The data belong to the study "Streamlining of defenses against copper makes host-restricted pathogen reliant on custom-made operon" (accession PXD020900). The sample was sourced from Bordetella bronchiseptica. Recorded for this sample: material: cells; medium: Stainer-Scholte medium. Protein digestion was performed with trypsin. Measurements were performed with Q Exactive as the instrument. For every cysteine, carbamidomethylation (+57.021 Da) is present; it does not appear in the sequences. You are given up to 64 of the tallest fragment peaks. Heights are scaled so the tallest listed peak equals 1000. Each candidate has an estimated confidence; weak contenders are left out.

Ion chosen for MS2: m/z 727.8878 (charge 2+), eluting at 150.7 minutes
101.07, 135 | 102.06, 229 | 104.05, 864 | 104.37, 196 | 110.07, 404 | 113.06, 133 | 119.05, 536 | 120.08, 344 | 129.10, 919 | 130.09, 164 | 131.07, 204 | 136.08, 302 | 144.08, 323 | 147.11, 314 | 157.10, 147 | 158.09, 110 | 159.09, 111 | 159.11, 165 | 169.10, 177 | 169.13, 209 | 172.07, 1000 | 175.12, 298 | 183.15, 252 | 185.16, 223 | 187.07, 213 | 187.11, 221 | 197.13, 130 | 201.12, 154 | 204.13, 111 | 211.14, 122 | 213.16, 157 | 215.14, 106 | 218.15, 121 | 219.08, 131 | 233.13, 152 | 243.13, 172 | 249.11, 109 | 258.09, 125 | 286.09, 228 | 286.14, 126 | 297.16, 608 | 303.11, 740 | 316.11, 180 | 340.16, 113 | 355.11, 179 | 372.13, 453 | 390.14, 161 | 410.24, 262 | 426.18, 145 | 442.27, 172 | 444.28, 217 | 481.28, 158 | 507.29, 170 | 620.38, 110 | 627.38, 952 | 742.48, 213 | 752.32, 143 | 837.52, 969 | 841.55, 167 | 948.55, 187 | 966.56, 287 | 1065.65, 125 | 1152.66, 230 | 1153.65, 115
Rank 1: NGMSVEPLPAQLAK
Assignment confidence: 99%
Other possibilities: none in contention
Mods: none
Molecular formula: C63H107N17O20S
Intensity explained: 64%
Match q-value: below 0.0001
Precursor neutral mass: 1453.761 Da
Order not shown by the fragments: N1-G2, P7-L8, P9-L12
What each peak is:
- y1, 147.11
- y2, 218.15
- y6, 627.38
- y8, 837.52
- y9, 966.56
- y11, 1152.66
- b2, 172.07
- b3, 303.11
- b4, 390.14
- y1-H2O, 129.10
- y1-NH3, 130.09
- y2-NH3, 201.12
- y4-NH3, 442.27
- y9-H2O, 948.55
- b3-NH3, 286.09
- b4-H2O, 372.13
- a2, 144.08
- internal-SV-CO, 159.11
- internal-PA, 169.10
- internal-PL-CO, 183.15
- internal-SV, 187.11
- internal-PL, 211.14
- internal-MS, 219.08
- internal-PAQ, 297.16
- internal-LPAQ, 410.24
- internal-PAQLA, 481.28
- internal-PLPAQ, 507.29
- internal-PLPAQL, 620.38
- imm(Q), 101.07
- imm(E), 102.06
- imm(M), 104.05